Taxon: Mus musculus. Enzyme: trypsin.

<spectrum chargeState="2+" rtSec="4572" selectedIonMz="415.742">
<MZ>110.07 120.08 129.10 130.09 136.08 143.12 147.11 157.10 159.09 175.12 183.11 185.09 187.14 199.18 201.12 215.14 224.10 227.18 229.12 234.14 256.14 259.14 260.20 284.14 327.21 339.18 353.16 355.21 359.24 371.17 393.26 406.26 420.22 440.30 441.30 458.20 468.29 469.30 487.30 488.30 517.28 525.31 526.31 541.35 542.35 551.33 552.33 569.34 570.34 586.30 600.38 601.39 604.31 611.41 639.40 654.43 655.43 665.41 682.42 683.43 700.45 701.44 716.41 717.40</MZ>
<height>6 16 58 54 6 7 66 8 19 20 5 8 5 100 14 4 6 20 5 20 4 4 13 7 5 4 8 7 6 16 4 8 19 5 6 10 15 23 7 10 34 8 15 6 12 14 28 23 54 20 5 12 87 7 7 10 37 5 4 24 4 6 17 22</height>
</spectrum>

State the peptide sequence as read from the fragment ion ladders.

The precursor is at m/z 415.742, its charge is 2+, and its neutral mass is 829.469 Da.

Reading from the C-terminal end, the y series starts at water plus a proton (19.018):
y1 147.11: +128.09 = K
y2 234.14: +87.03 = S
y3 420.22: +186.08 = W
y4 517.28: +97.06 = P
y5 604.31: +87.03 = S
y6 717.40: +113.09 = L/I
Mass difference, last y ion to MH+: 113.08 = L/I

With a calculated mass of 829.470 Da, LISPWSK is the matched peptide. The mass differences alone cannot distinguish L from I.

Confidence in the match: confident, 99%
Annotated peaks: 129.10 is y1-H2O, 130.09 is y1-NH3, 147.11 is y1, 159.09 is immonium W, 183.11 is IS-H2O internal, 199.18 is a2, 201.12 is IS internal, 227.18 is b2, 234.14 is y2, 256.14 is PW-CO internal, 259.14 is y4²⁺, 284.14 is PW internal, 353.16 is SPW-H2O internal, 371.17 is SPW internal, 420.22 is y3, 458.20 is SPWS internal, 517.28 is y4, 586.30 is y5-H2O, 604.31 is y5, 717.40 is y6